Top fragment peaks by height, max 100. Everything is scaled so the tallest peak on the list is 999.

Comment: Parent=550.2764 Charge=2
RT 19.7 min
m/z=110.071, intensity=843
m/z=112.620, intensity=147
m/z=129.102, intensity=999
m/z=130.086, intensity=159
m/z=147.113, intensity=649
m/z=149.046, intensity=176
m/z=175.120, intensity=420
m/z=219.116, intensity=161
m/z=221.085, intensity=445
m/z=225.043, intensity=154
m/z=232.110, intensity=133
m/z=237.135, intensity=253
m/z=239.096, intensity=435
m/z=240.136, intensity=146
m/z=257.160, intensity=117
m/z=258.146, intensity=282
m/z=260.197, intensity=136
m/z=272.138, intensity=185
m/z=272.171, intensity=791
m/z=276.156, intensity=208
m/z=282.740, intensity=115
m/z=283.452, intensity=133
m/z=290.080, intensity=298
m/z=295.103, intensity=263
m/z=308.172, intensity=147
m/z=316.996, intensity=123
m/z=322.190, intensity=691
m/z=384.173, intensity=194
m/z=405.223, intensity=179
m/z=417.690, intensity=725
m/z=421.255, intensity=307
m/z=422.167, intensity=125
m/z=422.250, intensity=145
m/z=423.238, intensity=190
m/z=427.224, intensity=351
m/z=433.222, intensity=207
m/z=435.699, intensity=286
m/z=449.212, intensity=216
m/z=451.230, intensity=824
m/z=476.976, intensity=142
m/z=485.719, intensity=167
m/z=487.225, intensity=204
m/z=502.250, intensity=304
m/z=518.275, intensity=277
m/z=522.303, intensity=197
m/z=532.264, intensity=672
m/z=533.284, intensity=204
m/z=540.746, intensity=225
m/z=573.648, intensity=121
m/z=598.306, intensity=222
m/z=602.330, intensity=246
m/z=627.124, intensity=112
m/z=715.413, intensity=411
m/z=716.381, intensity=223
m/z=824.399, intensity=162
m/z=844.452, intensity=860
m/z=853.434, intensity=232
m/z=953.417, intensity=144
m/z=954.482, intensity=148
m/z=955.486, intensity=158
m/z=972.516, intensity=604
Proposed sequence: M(ox)VHLTPEEK - secure, 99%
Formula: C47H78N12O16S
Calculated monoisotopic mass: 1098.5379 Da
Precursor mass error: +0.3 ppm
Explained intensity: 29%
Bond coverage: 5 of 8
Order not fixed by the main ion series: M1-V2, L4-T5, P6-E7
Peak identities: 147.11 (y1) | 276.16 (y2) | 502.25 (y4) | 716.38 (y6) | 853.43 (y7) | 427.22 (y7++) | 384.17 (b3) | 598.31 (b5) | 824.40 (b7) | 129.10 (y1-H2O) | 130.09 (y1-NH3) | 258.15 (y2-H2O) | 219.12 (a2) | 518.28 (precursor-CH4SO++) | 110.07 (H immonium)

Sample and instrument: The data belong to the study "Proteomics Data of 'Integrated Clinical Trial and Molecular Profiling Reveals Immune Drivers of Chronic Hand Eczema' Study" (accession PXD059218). Species sampled: Homo sapiens. The sample: material: skin. Enzyme: trypsin. Instrument and fragmentation method: Orbitrap Exploris 480, HCD.